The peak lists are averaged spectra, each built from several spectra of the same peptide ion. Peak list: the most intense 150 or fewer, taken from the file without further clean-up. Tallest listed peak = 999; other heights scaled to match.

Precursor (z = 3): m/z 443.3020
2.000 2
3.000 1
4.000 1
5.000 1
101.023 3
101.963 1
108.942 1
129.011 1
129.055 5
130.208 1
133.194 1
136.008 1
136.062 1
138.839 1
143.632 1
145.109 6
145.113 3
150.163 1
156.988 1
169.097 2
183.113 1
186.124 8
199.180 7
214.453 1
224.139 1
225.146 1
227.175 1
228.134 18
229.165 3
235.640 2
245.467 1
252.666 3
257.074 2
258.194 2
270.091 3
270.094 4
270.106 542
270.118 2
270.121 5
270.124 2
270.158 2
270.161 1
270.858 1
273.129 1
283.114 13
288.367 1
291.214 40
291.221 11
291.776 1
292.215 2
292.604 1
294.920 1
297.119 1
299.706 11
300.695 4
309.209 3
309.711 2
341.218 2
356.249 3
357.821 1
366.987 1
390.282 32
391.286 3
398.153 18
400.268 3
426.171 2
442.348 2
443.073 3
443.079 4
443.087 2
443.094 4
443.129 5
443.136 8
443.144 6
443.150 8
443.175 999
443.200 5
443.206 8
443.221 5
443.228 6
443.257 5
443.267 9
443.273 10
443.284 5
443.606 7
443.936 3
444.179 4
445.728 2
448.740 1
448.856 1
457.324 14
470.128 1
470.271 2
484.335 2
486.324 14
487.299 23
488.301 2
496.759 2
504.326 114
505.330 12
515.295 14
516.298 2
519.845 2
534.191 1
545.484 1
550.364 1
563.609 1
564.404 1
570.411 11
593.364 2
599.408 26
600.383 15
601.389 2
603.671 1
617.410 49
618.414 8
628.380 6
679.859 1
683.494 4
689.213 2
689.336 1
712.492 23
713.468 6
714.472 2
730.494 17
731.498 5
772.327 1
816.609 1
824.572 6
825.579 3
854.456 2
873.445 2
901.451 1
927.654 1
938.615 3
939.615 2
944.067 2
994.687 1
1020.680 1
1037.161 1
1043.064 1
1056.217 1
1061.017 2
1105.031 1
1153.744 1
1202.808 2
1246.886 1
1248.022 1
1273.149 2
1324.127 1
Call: (itraq4)-LNILIINVK(itraq4)
Posterior probability: 99%
Formula: C57[13C]6H114N14[15N]2O14 | Calculated mass: 1326.8842 Da | Bonds covered: 6 of 8
Labelled peaks: tag ion = 145.109, y3++ = 252.666, b1 = 258.194, y1 = 291.214, y1 M+1 = 292.215, y4-NH3++ = 300.695, y4++ = 309.209, y4++ M+1 = 309.711, int. NIL = 341.218, y2 = 390.282, y2 M+1 = 391.286, a3 = 457.324, y3-NH3 = 487.299, y3-NH3 M+1 = 488.301, y3 = 504.326, y3 M+1 = 505.330, y4-H2O = 599.408, y4-NH3 = 600.383, y4-NH3 M+1 = 601.389, y4 = 617.410, y4 M+1 = 618.414, y5-NH3 = 713.468, y5-NH3 M+1 = 714.472, y5 = 730.494, y5 M+1 = 731.498, b6 = 824.572, b6 M+1 = 825.579, b7 = 938.615, b7 M+1 = 939.615

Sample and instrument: The sample analysed here came from Plasmodium falciparum. Spectra were acquired by HCD fragmentation.